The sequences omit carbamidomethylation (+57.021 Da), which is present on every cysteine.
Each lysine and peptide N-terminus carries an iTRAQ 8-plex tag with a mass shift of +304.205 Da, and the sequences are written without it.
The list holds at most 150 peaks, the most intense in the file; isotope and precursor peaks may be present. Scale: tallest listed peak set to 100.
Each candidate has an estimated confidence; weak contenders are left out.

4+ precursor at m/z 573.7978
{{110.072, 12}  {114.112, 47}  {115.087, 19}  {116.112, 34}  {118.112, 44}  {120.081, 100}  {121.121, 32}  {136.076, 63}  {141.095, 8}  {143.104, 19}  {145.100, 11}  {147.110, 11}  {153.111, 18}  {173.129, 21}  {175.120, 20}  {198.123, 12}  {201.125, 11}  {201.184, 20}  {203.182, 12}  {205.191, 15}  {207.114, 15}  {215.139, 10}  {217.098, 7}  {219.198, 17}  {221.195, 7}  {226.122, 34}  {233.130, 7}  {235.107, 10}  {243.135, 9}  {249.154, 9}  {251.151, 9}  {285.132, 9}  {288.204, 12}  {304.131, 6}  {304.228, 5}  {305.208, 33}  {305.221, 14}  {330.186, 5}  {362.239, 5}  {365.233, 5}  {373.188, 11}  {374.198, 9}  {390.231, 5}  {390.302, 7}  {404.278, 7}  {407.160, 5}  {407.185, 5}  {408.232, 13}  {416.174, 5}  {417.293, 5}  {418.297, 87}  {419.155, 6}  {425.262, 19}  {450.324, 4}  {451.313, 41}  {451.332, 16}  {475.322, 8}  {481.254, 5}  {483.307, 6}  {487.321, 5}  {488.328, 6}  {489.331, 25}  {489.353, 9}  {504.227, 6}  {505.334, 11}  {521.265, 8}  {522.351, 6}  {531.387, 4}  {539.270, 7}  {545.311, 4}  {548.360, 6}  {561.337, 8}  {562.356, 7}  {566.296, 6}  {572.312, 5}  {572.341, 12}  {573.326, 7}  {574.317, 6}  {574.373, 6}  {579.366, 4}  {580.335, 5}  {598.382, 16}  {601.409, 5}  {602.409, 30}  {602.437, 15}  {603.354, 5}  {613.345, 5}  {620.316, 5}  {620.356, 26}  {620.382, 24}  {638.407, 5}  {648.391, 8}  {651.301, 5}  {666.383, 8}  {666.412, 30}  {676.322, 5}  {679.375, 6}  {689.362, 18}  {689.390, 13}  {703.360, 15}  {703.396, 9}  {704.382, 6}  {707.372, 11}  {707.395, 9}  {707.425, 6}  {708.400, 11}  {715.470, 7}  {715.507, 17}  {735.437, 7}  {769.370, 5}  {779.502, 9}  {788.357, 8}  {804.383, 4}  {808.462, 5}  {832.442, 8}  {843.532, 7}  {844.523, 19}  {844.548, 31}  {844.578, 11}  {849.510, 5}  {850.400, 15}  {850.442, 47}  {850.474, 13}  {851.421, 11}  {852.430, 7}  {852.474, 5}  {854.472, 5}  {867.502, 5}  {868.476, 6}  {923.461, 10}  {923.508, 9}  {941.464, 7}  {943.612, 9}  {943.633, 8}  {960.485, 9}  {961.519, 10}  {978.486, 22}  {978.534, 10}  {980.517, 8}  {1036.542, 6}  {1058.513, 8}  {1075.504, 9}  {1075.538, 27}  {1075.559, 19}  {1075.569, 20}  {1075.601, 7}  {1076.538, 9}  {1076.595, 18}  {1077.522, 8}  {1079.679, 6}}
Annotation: 175.120 [y1], 288.204 [y2], 425.262 [y3], 703.360 [y5], 850.442 [y6], 978.486 [y7], 1075.559 [y8], 418.297 [b1], 505.334 [b2], 620.356 [b3], 707.395 [b4], 854.472 [b5], 408.232 [y3-17], 1058.513 [y8-17], 487.321 [b2-18], 689.390 [b4-18], 923.461 [b6-18], 390.302 [a1], 373.188 [internal-PQF], 416.174 [internal-MFH], 504.227 [internal-PQFM], 651.301 [internal-PQFMF], 788.357 [internal-PQFMFH], 110.072 [immonium H], 136.076 [immonium Y], 114.112 [reporter], 116.112 [reporter], 118.112 [reporter], 121.121 [reporter]
Assignment: LSDSFSLYPQFMFHLR
Assignment confidence: 0.99
Theoretical neutral mass: 2291.1716 Da | Error: -4.1 ppm | Explained intensity: 31% | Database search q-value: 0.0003 | Protein: Protein transport protein SEC23 (SEC23B, A0ABI7VWI9) | Position in protein: 572-587

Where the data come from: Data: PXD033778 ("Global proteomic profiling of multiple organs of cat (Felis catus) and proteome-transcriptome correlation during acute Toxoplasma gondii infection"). Material from Felis catus was analysed. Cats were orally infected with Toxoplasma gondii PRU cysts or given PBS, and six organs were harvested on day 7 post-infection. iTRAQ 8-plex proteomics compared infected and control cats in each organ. Conditions of this sample: time: 7 days post-infection. The proteins had been digested by trypsin. Measured on TripleTOF 5600.